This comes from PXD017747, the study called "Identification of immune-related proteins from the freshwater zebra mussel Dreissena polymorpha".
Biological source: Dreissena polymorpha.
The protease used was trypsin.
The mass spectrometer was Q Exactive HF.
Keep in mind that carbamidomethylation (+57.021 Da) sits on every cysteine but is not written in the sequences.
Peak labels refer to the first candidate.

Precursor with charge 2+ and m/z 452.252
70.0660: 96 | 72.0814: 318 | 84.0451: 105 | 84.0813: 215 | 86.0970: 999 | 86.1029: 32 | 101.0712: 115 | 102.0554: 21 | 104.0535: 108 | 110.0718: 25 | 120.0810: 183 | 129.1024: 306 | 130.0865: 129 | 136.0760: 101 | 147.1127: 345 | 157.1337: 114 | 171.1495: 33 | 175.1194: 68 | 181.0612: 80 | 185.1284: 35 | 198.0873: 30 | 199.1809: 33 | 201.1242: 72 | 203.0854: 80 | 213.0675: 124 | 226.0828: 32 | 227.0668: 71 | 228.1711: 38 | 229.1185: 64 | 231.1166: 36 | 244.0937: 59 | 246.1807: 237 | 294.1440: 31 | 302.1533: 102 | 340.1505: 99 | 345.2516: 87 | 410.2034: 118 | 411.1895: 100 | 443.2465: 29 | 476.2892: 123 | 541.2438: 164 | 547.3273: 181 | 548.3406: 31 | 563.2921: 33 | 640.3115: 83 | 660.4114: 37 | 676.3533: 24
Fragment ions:
ion	m/z
y1 +K	147.1127
y2 +V	246.1807
y3 +V	345.2516
y4 +M	476.2892
y5 +A	547.3273
y6 +L	660.4114
b2 +QD	244.0937
y1-18	129.1024
y1-17	130.0865
y2-18	228.1711
b2-18	226.0828
b2-17	227.0668
b3-17	340.1505
b4-18	410.2034
b4-17	411.1895
b5-18	541.2438
b6-18	640.3115
a1	101.0712
prec-18^2	443.2465
internal LA-28	157.1337
internal LA	185.1284
internal DL-28	201.1242
internal AM	203.0854
internal DL	229.1185
internal MV	231.1166
internal AMV	302.1533
imm(V)	72.0814
imm(Q-17)	84.0451
imm(K-17)	84.0813
imm(L/I)	86.0970
imm(M)	104.0535
Likeliest peptide: QDLAMVVK
Certainty: 0.99
PTMs: none | Share of listed intensity explained: 83% | Cleavages seen: 6 of 7